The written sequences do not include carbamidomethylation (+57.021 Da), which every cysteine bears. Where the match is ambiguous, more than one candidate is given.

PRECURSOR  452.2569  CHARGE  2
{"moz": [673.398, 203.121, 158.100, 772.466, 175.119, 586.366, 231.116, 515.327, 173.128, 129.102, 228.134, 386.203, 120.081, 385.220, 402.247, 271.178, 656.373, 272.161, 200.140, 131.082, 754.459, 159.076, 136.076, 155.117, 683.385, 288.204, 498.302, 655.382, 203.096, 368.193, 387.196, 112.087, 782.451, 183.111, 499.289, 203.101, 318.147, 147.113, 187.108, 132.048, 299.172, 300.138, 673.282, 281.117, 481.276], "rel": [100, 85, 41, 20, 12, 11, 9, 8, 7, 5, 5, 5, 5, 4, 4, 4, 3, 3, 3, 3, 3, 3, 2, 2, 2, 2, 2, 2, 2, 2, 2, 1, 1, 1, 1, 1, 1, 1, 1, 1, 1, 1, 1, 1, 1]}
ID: MVSALNIR, probability 0.99
Modifications: none | Chemical formula: C38H70N12O11S | Calculated monoisotopic mass: 902.5008 Da | Mass error: -1.7 ppm | Share of listed intensity explained: 79% | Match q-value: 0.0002 | From protein: Uromodulin (UMOD, P07911) | Taxon: Homo sapiens | Measured neutral mass: 902.499 Da | Specificity: one end was not made by the enzyme | Order taken from the database: none
Interpreted peaks: 112.087: imm(R-NH3), 131.082: internal-SA-CO, 159.076: internal-SA, 175.119: y1, 187.108: internal-VS, 200.140: internal-LN-CO, 203.121: a2, 228.134: internal-LN, 231.116: b2, 271.178: y2-NH3, 272.161: internal-SAL, 288.204: y2, 299.172: internal-ALN, 300.138: b3-H2O, 318.147: b3, 385.220: y3-NH3, 386.203: internal-SALN, 402.247: y3, 498.302: y4-NH3, 515.327: y4, 586.366: y5, 655.382: y6-H2O, 656.373: y6-NH3, 673.398: y6, 754.459: y7-H2O, 772.466: y7

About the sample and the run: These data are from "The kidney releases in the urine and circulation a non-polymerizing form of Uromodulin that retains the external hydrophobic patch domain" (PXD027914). Species sampled: Homo sapiens. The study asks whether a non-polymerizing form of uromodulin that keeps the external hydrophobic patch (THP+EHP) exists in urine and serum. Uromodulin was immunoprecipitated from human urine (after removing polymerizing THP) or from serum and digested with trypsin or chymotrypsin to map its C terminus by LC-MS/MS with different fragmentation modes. Proteins were subjected to digestion with trypsin. Note that fragmentation was by HCD.